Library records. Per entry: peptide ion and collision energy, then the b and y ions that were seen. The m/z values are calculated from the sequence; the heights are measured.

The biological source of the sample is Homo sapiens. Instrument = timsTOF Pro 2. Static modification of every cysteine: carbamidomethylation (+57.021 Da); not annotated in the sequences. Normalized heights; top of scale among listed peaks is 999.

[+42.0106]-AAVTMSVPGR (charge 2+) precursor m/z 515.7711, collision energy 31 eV
(329.1932) 470 "y3" | (385.2082) 436 "b4" |
(428.2616) 681 "y4" | (515.2936) 423 "y5" |
(646.3341) 402 "y6" | (747.3818) 999 "y7" |
(846.4502) 419 "y8"

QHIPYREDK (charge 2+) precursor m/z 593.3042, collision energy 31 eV
(266.1248) 639 "b2" | (547.2834) 428 "y4" |
(710.3468) 999 "y5" | (807.3995) 781 "y6" |
(920.4836) 526 "y7" | (1039.4956) 736 "b8" |
(1057.5425) 270 "y8"

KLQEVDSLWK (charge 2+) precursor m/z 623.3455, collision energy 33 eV
(333.1921) 577 "y2" | (533.3082) 654 "y4" |
(648.3351) 595 "y5" | (713.3828) 677 "b6" |
(747.4036) 354 "y6" | (800.4149) 627 "b7" |
(876.4462) 640 "y7" | (913.4989) 999 "b8" |
(1004.5048) 318 "y8" | (1099.5782) 218 "b9" |
(1117.5887) 136 "y9"

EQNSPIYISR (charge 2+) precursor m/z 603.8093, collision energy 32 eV
(262.1510) 812 "y2" | (372.1514) 607 "b3" |
(375.2350) 420 "y3" | (459.1834) 585 "b4" |
(538.2984) 346 "y4" | (651.3824) 233 "y5" |
(669.3203) 539 "b6" | (748.4352) 999 "y6" |
(835.4672) 51 "y7" | (949.5101) 324 "y8"

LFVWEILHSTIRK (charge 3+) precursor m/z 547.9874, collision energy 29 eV
(261.1598) 414 "b2" | (371.2219) 520 "y6^2" |
(484.3060) 235 "y8^2" | (517.3456) 369 "y4" |
(548.8273) 357 "y9^2" | (604.3777) 391 "y5" |
(641.8669) 999 "y10^2" | (675.3501) 350 "b5" |
(691.4012) 479 "y11^2" | (741.4366) 623 "y6" |
(764.9354) 809 "y12^2" | (788.4341) 262 "b6" |
(854.5207) 604 "y7" | (967.6047) 266 "y8"

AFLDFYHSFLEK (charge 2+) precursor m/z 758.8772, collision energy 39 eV
(219.1128) 474 "b2" | (276.1554) 528 "y2" |
(332.1969) 378 "b3" | (389.2395) 509 "y3" |
(447.2238) 625 "b4" | (536.3079) 999 "y4" |
(594.2922) 347 "b5" | (623.3399) 413 "y5" |
(757.3555) 363 "b6" | (760.3988) 829 "y6" |
(894.4145) 328 "b7" | (923.4622) 652 "y7" |
(981.4465) 208 "b8" | (1070.5305) 251 "y8" |
(1128.5149) 486 "b9" | (1185.5575) 359 "y9" |
(1241.5990) 448 "b10" | (1298.6416) 231 "y10" |
(1370.6416) 289 "b11" | (1445.7100) 413 "y11"

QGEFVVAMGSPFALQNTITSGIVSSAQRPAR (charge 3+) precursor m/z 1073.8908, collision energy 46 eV
(561.2667) 457 "b5" | (660.3351) 528 "b6" |
(893.4819) 999 "y17^2" | (1107.6031) 378 "y21^2" |
(1179.6299) 592 "y23^2" | (1280.6687) 307 "y25^2" |
(1379.7371) 549 "y27^2"

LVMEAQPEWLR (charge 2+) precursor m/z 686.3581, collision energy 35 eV
(213.1598) 634 "b2" | (344.2002) 819 "b3" |
(473.2428) 534 "b4" | (474.2823) 344 "y3" |
(544.2800) 565 "b5" | (672.3385) 449 "b6" |
(700.3777) 999 "y5" | (828.4363) 951 "y6" |
(899.4734) 682 "y7" | (1028.5160) 534 "y8" |
(1084.5132) 301 "b9" | (1159.5564) 476 "y9" |
(1258.6249) 507 "y10"

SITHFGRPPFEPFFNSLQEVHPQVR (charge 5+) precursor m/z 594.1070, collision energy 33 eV
(302.1711) 368 "b3" | (318.6824) 591 "y5^2" |
(439.2299) 425 "b4" | (496.7672) 639 "y8^2" |
(497.2669) 534 "b9^2" | (499.2987) 886 "y4" |
(586.2984) 619 "b5" | (596.8253) 631 "y10^2" |
(635.3224) 999 "b11^2" | (636.3576) 748 "y5" |
(653.8467) 566 "y11^2" | (683.8488) 586 "b12^2" |
(735.4260) 315 "y6" | (757.3830) 910 "b13^2" |
(799.4210) 400 "b7" | (800.9152) 392 "y13^2" |
(864.4686) 283 "y7" | (992.5272) 263 "y8" |
(993.5265) 599 "b9" | (1269.6375) 97 "b11" |
(1396.7008) 320 "b24^2"

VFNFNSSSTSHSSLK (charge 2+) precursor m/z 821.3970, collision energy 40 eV
(434.2609) 999 "y4" | (571.3198) 385 "y5" |
(658.3519) 749 "y6" | (759.3995) 450 "y7" |
(846.4316) 594 "y8" | (933.4636) 385 "y9" |
(1020.4956) 279 "y10" | (1134.5386) 254 "y11" |
(1281.6069) 319 "y12"

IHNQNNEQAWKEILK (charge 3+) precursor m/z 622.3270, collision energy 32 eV
(630.4185) 556 "y5" | (721.3376) 481 "b6" |
(807.9153) 999 "y13^2" | (816.4978) 691 "y6" |
(850.3802) 623 "b7" | (887.5349) 548 "y7" |
(1049.4760) 781 "b9"

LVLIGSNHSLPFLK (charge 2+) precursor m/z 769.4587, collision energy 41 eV
(326.2438) 999 "b3" | (407.2653) 781 "y3" |
(504.3181) 847 "y4" | (617.4021) 493 "y5" |
(704.4341) 337 "y6" | (841.4930) 374 "y7" |
(921.5153) 588 "b9" | (955.5359) 329 "y8" |
(1034.5994) 214 "b10" | (1042.5680) 415 "y9" |
(1099.5895) 41 "y10" | (1212.6736) 498 "y11" |
(1325.7576) 489 "y12"